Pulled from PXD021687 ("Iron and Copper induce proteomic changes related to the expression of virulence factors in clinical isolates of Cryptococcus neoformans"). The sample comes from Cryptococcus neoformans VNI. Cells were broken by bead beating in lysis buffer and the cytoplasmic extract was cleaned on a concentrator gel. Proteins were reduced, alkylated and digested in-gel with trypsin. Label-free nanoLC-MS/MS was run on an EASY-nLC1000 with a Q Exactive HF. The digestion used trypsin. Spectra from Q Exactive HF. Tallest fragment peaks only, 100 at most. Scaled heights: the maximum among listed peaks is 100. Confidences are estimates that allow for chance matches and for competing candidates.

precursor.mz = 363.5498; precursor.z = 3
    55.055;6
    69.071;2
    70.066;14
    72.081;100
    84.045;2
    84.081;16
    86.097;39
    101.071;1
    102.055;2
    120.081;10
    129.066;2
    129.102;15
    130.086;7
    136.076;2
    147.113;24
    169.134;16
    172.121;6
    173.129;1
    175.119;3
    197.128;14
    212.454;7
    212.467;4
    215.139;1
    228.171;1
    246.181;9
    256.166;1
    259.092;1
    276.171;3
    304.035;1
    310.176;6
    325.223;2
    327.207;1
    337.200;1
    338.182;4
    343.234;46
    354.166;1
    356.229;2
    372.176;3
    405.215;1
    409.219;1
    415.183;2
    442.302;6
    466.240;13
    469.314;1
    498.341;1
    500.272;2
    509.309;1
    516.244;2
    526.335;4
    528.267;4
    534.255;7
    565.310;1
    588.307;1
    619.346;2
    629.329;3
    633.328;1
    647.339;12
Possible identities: {"FKEEIVPVK": 0.99}
Calculated monoisotopic mass: 1087.6277 Da; Mass error: -0.2 ppm; Bond coverage: 7 of 8; Source protein: Acetyl-CoA acyltransferase (CNAG_00490, J9VGX6); Residues: 211-219; Taxon: Cryptococcus neoformans; Neutral mass: 1087.628 Da; Residues whose order the peaks leave open: F1-K2
Peak annotations:
- imm(V), 72.081
- y3, 343.234
- imm(L/I), 86.097
- y1, 147.113
- VP-CO internal, 169.134
- imm(K-NH3), 84.081
- y1-H2O, 129.102
- VP internal, 197.128
- imm(P), 70.066
- b5, 647.339
- imm(F), 120.081
- y2, 246.181
- y1-NH3, 130.086
- b4, 534.255
- y3^2, 172.121
- y4, 442.302
- EEI internal, 372.176
- b2, 276.171
- b5-H2O, 629.329
- imm(E), 102.055
- a5, 619.346
- b4-H2O, 516.244
- imm(E-H2O), 84.045
- KEEI internal, 500.272
- y3-H2O, 325.223
- EEI-H2O internal, 354.166
- b3, 405.215
- y2-H2O, 228.171
- EE internal, 259.092
Probably mixed in: KINLGVGAYR, charge 3, m/z 364.22; its peaks: y1 175.119, y2 338.182, b3 356.229, y3 409.219, y4 466.240, b4 469.314, b5 526.335, y5 565.310